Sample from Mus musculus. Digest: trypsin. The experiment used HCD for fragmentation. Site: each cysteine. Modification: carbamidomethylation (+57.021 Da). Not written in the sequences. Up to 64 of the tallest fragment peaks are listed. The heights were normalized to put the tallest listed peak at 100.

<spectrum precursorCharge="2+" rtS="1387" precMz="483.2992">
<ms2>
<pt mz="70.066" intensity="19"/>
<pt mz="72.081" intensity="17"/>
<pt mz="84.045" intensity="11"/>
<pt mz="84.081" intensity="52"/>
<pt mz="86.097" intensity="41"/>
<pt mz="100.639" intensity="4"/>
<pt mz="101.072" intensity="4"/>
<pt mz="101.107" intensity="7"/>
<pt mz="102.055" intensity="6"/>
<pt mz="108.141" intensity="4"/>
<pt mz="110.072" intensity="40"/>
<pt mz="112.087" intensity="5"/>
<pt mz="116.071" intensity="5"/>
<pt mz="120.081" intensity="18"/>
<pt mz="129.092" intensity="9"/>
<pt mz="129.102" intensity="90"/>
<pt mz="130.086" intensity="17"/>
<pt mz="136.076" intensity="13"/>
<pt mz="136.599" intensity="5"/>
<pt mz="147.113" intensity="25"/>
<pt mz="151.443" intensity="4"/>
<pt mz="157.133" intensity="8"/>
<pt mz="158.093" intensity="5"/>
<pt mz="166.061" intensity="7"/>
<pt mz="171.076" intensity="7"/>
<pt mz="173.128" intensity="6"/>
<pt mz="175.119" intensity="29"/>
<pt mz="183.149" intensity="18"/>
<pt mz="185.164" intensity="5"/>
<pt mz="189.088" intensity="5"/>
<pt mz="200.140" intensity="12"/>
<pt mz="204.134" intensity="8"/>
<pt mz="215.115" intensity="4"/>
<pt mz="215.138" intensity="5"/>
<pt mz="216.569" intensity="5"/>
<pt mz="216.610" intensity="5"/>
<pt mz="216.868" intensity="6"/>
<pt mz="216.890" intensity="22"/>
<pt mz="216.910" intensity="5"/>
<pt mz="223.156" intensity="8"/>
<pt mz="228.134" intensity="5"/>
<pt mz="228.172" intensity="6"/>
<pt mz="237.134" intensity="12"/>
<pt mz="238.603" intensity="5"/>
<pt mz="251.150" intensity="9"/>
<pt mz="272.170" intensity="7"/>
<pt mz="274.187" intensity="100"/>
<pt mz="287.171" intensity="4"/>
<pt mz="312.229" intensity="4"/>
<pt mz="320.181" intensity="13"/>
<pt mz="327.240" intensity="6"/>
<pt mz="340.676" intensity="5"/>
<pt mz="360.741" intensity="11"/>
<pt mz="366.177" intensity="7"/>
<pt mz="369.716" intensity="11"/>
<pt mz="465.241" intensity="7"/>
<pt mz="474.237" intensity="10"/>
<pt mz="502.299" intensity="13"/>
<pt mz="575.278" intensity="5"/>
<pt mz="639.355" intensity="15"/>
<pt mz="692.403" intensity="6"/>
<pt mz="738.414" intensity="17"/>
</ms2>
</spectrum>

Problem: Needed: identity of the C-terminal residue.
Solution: Residue: arginine (R).

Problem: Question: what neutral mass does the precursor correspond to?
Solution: Multiplying (m/z − 1.00728) by 2 gives a neutral mass of 964.584 Da.

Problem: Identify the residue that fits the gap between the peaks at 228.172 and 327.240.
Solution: The match is valine (V): gap 99.068, residue mass 99.068.

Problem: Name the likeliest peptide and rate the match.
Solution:
1. KVVHLDVR, almost certain, 98%

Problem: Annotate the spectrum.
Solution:
imm V: 72.081
imm K-NH3: 84.081
imm L/I: 86.097
a1: 101.107
imm H: 110.072
imm R-NH3: 112.087
y1-NH3: 158.093
y1: 175.119
b2: 228.172
y2: 274.187
y5 2+: 320.181
b3: 327.240
int(HLD): 366.177
y6 2+: 369.716
y4: 502.299
y5: 639.355
b6: 692.403